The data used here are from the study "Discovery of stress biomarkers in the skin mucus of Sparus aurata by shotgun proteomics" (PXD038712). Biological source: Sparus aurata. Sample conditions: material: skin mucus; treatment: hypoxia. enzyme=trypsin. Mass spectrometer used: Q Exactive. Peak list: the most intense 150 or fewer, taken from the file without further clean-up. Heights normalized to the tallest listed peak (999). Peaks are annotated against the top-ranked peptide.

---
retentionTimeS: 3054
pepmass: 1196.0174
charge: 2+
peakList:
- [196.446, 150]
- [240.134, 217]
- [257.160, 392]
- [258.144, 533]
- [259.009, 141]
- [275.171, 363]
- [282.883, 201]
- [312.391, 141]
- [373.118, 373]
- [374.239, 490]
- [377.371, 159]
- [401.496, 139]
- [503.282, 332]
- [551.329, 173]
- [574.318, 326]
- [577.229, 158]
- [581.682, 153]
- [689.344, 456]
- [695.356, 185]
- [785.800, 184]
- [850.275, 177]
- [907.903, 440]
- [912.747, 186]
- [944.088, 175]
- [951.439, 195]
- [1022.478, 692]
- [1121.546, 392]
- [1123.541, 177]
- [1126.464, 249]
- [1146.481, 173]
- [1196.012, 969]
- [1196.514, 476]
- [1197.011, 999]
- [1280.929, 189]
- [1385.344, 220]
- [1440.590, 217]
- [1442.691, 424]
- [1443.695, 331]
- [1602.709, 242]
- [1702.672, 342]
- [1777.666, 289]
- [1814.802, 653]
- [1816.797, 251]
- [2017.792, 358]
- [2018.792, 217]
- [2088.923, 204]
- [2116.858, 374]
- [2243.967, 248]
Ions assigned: 275.171 is y2 +QK, 374.239 is y3 +V, 503.282 is y4 +E, 574.318 is y5 +A, 689.344 is y6 +N[Deamidated], 951.439 is y8 +FD, 1022.478 is y9 +A, 1121.546 is y10 +V, 1442.691 is y13 +PSH, 1602.709 is y14 +C[Carbamidomethyl], 1814.802 is y16 +PD, 907.903 is y16++, 1146.481 is y20++, 577.229 is b5, 1440.590 is b13, 1702.672 is b15 +FD, 2017.792 is b18 +N[Deamidated]AE, 2116.858 is b19 +V, 257.160 is y2-H2O, 258.144 is y2-NH3, 1196.012 is parent++, 373.118 is int. C[Carbamidomethyl]PD, 1196.514 is parent++ iso1, 1197.011 is parent++ iso2, 1443.695 is y13 iso1, 2018.792 is b18 iso1
Proposed sequence: VSETC[Carbamidomethyl]PDC[Carbamidomethyl]PSHVAFDN[Deamidated]AEVQK 99%
PTMs: carbamidomethylation on C5, carbamidomethylation on C8 and deamidation on N16
Chemical formula: C99H151N27O38S2
Bond coverage: 12 of 20
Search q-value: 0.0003
Protein: Fetuin B (LOC115591718, A0A671VS13)
Organism: Sparus aurata
Observed mass: 2390.020 Da
Stretches of unproven order: S2-C5, P6-D7, P9-H11, F14-D15, Q20-K21